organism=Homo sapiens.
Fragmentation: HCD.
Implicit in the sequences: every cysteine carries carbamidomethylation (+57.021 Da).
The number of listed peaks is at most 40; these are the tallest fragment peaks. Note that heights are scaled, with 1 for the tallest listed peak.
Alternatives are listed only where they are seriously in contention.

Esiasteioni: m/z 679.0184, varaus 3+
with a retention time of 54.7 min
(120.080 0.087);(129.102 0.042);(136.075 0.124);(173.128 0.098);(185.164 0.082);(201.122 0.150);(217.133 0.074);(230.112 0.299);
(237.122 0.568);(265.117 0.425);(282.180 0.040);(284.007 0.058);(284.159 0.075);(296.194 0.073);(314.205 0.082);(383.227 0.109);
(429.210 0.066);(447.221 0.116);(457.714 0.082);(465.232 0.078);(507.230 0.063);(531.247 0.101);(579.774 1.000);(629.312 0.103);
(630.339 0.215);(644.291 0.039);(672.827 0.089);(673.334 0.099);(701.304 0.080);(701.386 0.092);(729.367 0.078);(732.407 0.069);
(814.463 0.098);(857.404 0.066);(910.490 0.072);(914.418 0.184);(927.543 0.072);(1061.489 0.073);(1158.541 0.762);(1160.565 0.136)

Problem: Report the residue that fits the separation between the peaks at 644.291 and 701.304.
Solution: They sit 57.013 apart, and that matches glycine (G) (residue mass 57.021).

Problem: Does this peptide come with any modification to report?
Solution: The answer is no.

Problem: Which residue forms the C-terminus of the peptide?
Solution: R = arginine.

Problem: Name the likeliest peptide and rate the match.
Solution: TYISLLSVPFGGVGHSGMGR [firm, 99%]

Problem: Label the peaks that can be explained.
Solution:
ion	m/z
F immonium	120.080
Y immonium	136.075
int IS-CO	173.128
int IS	201.122
a2	237.122
b2	265.117
int SVP	284.159
int ISL-H2O	296.194
int ISL	314.205
y9^2	429.210
b4-H2O	447.221
y10^2	457.714
b4	465.232
y5	507.230
y11^2	531.247
y12^2	579.774
y13^2	629.312
y6	644.291
y14^2	672.827
prec-NH3^3	673.334
y7	701.304
y15^2	729.367
y9	857.404
y10	914.418
y11	1061.489
y12	1158.541